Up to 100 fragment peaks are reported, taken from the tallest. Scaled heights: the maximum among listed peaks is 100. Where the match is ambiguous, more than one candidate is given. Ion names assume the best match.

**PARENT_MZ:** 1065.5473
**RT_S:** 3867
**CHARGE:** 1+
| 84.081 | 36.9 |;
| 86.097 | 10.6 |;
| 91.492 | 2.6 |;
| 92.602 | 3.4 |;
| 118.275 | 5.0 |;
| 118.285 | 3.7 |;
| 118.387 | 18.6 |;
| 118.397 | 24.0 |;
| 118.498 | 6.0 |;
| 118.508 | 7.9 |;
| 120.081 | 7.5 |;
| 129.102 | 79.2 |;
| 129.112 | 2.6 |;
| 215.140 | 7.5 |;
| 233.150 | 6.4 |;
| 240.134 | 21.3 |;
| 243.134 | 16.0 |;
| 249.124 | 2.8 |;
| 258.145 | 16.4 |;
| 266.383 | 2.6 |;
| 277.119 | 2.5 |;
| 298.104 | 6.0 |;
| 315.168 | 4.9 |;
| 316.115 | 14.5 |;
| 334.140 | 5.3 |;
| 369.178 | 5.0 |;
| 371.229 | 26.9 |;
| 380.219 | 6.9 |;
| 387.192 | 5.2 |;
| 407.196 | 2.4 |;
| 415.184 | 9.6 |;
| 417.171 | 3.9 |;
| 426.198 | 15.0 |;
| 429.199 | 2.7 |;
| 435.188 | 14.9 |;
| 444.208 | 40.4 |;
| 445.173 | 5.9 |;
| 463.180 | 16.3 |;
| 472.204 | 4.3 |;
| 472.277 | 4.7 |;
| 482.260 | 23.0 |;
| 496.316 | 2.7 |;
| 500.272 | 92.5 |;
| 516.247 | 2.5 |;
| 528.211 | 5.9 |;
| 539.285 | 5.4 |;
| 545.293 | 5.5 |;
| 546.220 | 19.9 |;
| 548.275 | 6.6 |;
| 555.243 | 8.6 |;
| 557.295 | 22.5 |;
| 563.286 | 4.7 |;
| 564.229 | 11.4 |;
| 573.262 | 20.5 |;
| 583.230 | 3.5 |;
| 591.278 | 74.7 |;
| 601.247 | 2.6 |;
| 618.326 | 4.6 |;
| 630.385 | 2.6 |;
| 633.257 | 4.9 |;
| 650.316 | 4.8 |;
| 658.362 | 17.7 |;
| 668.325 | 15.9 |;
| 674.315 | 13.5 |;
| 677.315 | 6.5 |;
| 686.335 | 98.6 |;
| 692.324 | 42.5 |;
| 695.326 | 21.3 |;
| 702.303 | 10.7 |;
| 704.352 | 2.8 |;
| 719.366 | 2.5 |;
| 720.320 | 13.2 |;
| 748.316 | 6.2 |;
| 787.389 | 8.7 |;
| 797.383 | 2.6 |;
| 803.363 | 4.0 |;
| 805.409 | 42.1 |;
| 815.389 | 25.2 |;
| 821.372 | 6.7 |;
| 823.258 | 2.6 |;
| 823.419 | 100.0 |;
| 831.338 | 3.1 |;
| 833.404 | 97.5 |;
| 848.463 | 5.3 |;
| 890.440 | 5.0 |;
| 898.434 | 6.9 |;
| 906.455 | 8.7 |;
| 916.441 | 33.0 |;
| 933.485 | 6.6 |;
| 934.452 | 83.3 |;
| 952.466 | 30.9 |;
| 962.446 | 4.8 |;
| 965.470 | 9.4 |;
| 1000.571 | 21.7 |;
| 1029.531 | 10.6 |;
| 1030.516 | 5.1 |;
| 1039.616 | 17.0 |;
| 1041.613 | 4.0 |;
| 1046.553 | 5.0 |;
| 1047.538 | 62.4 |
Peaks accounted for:
- immonium K-NH3, 84.081
- immonium L/I, 86.097
- immonium F, 120.081
- a2, 215.140
- y2, 233.150
- int. EK-H2O, 240.134
- b2, 243.134
- int. FT, 249.124
- int. EK, 258.145
- int. EF, 277.119
- int. EGE-H2O, 298.104
- int. KEG, 315.168
- int. EGE, 316.115
- int. GEF, 334.140
- b3, 371.229
- y3, 380.219
- int. GEFT, 435.188
- int. EKEG, 444.208
- int. EGEF, 463.180
- a4, 472.277
- b4-H2O, 482.260
- b4, 500.272
- b5-H2O, 539.285
- y5-H2O, 548.275
- b5, 557.295
- b6-H2O, 668.325
- y6-H2O, 677.315
- b6, 686.335
- y6, 695.326
- y7-H2O, 805.409
- b7-H2O, 815.389
- y7, 823.419
- b7, 833.404
- a8, 906.455
- b8-H2O, 916.441
- b8, 934.452
- y8, 952.466
- p-H2O, 1047.538
Proposed sequence: IEKEGEFTL (confidence 0.99)
PTMs: none | Precursor mass error: +1.0 ppm | Explained intensity: 62% | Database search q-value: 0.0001

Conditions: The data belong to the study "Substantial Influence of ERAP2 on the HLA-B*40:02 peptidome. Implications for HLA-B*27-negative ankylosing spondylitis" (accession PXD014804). Organism(s): Homo sapiens. HLA class I peptides immunopurified from 1x10^9 cells with W6/32 antibody, eluted with 1% TFA, 5 kDa filtered; Reprosil C18-Aqua capillary column, 180 min 7-40% acetonitrile gradient, Q Exactive Plus data-dependent MS/MS. Recorded for this sample: strain: HMy2.C1R transfected with HLA-B*40:02; material: B lymphoblastoid cells; extract: HLA class I-bound peptides (W6/32 immunoaffinity, acid elution). Enzyme field: none; sample not digested. Fragment ions were generated by HCD.